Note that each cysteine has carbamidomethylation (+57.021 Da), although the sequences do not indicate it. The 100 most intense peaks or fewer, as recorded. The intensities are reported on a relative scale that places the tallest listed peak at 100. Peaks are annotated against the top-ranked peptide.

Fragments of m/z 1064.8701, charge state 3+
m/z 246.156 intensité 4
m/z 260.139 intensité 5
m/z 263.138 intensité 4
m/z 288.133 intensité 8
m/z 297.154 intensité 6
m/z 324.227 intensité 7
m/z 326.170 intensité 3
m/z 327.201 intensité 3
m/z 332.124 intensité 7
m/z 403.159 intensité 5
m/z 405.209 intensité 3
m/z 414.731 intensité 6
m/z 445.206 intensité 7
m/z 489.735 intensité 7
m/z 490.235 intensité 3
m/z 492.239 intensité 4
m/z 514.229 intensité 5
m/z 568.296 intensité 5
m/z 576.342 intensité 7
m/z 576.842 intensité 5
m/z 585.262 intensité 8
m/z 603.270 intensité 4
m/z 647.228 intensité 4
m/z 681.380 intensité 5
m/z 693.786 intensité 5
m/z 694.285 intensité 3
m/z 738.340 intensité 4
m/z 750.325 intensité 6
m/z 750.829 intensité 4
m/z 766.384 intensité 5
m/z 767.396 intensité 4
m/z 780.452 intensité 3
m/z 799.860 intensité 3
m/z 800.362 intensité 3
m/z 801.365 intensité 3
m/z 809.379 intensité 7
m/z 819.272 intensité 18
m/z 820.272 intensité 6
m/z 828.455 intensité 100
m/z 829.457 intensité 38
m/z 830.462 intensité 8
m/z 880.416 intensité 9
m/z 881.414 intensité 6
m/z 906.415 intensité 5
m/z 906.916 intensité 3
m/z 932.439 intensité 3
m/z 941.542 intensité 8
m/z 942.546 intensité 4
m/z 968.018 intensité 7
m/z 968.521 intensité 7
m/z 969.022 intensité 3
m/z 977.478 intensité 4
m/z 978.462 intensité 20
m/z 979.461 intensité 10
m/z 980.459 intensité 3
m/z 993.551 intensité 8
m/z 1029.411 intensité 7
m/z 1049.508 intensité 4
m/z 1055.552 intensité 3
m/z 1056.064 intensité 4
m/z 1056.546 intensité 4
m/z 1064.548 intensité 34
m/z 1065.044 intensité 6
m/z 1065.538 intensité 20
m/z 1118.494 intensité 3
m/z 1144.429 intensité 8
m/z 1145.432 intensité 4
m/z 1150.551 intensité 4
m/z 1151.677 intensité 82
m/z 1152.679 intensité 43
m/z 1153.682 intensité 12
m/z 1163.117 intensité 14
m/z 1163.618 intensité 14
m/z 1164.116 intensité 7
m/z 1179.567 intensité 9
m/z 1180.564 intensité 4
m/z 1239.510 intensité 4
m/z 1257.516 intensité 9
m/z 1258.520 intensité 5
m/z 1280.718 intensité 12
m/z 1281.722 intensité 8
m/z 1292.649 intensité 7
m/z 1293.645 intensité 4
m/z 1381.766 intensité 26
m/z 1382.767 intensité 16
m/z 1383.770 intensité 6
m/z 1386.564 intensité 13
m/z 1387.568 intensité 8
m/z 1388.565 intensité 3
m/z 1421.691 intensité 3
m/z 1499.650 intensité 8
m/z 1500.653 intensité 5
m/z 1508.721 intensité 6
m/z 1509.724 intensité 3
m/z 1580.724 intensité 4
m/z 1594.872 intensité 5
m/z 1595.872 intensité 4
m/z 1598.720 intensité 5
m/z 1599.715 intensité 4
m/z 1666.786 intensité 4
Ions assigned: no ion series assigned
ID: unidentified

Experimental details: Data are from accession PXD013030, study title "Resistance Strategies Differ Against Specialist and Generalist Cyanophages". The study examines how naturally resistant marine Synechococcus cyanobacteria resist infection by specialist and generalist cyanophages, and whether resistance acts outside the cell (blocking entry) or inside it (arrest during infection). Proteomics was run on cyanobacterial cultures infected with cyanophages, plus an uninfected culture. Experimental condition: organism: Synechococcus; treatment: cyanophage infection. Digest: trypsin. Spectra were acquired by HCD fragmentation; the instrument was Q Exactive.